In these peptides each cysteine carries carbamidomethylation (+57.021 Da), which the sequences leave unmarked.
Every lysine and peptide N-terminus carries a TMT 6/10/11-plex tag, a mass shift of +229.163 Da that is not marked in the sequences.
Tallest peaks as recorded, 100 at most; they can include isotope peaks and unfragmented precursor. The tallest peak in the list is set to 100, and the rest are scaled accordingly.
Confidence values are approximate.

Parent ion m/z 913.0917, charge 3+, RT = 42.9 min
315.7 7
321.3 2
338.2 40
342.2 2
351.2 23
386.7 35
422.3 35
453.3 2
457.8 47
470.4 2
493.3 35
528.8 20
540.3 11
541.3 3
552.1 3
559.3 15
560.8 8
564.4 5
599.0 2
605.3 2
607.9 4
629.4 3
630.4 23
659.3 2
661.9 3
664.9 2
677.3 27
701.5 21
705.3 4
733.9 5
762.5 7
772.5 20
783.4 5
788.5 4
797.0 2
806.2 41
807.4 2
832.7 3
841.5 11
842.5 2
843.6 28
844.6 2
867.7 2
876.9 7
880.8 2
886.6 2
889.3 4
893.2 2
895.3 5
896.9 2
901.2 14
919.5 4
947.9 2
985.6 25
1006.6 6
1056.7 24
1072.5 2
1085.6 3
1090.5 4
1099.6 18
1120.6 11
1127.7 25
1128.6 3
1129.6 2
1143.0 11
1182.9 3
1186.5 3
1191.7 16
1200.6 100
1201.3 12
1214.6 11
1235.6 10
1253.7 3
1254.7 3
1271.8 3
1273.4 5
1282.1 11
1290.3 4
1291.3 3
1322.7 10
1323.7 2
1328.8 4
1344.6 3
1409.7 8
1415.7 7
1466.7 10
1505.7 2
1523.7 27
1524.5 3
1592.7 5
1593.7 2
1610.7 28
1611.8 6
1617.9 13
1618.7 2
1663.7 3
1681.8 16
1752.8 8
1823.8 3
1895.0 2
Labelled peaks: 321.3 y2-NH3, 338.2 y2, 351.2 b7^2, 386.7 b8^2, 422.3 b9^2, 453.3 y3, 457.8 b10^2, 470.4 b4-H2O, 493.3 b11^2, 528.8 b12^2, 540.3 y4, 559.3 b5, 560.8 y9^2, 607.9 b14^2, 630.4 b6, 659.3 y5-H2O, 661.9 y11^2, 677.3 y5, 701.5 b7, 705.3 y12^2, 733.9 y13^2, 762.5 y14^2, 772.5 b8, 788.5 y6-H2O, 806.2 y15^2 or y6, 841.5 y16^2, 843.6 b9, 844.6 b9 M+1, 876.9 y17^2, 886.6 a10, 901.2 b21-H2O^2, 919.5 y7, 985.6 b11, 1006.6 y8, 1056.7 b12, 1099.6 b24^2, 1120.6 y9, 1127.7 b13, 1128.6 b13 M+1, 1143.0 b25^2, 1191.7 b26-H2O^2, 1200.6 b26^2, 1214.6 b14, 1235.6 y10, 1253.7 b15-H2O, 1271.8 b15, 1282.1 b27^2, 1322.7 y11, 1323.7 y11 M+1, 1328.8 b16, 1409.7 y12, 1415.7 b17, 1466.7 y13, 1505.7 y14-H2O, 1523.7 y14, 1524.5 y14 M+1, 1592.7 y15-H2O, 1610.7 y15, 1611.8 y15 M+1, 1617.9 b19, 1618.7 b19 M+1, 1663.7 y16-H2O, 1681.8 y16, 1752.8 y17, 1823.8 y18, 1895.0 y19
Best candidate: GGGSAAAAAAAAASGGSSDNSIEHSDYR (99%)
Modifications: only the fixed ones
Monoisotopic mass: 2736.2538 Da
Precursor error: -0.2 ppm
Source protein: Pre-B-cell leukemia transcription factor 3 (PBX3, P40426)
Position in protein: 126-153
Residues whose order the peaks leave open: G1-A5, I22-E23

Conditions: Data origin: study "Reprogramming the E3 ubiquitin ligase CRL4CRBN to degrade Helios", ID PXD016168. The sample originates from Homo sapiens. The sample: run type: fraction series; strain: Jurkat; material: cells; health: T-cell acute lymphoblastic leukemia cell line; time: 4 hours; tmt channels: vehicle (DMSO) x3, ALV1 1 µM, ALV2 1 µM; fraction: 12. Protein digestion was performed with trypsin. MS/MS on Orbitrap Fusion Lumos, fragmentation by CID. The fragment scans are low resolution (about ±0.5 m/z).